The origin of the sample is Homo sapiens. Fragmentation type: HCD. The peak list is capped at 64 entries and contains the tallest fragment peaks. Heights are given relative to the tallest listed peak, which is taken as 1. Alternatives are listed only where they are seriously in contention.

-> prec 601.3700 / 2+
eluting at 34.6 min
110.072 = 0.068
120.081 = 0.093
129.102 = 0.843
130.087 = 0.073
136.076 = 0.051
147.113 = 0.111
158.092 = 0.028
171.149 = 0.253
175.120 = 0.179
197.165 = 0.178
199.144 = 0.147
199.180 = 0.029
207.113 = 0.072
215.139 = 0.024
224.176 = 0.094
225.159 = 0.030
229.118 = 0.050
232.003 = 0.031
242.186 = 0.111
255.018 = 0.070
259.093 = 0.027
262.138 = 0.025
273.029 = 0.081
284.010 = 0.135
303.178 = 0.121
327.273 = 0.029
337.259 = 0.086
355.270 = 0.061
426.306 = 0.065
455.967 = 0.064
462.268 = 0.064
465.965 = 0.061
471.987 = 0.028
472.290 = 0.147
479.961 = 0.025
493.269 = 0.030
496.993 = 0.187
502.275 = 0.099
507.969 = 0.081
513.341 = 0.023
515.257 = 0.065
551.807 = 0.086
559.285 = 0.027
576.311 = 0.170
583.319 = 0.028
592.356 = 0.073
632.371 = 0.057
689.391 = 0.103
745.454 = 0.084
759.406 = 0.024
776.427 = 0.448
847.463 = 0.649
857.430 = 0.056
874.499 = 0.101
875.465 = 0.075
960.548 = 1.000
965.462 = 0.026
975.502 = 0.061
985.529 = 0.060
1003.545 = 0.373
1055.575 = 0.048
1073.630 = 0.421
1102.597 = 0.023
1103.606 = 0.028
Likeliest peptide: KLLASINSTVR (0.99)
PTMs: none | Chemical formula: C52H96N16O16 | Theoretical neutral mass: 1200.7190 Da | Mass error: +5.3 ppm | Protein: DNA damage-binding protein 1 (DDB1, Q16531) | Location: 879-889
Peak assignments:
ion	m/z
y1-NH3	158.092
y1	175.120
b2-H2O	224.176
b2-NH3	225.159
b2	242.186
a3	327.273
b3-H2O	337.259
b3	355.270
b4	426.306
y4	462.268
b5	513.341
y5-NH3	559.285
y5	576.311
p-H2O 2+	592.356
y6	689.391
y7-NH3	759.406
y7	776.427
y8	847.463
y9	960.548
y10	1073.630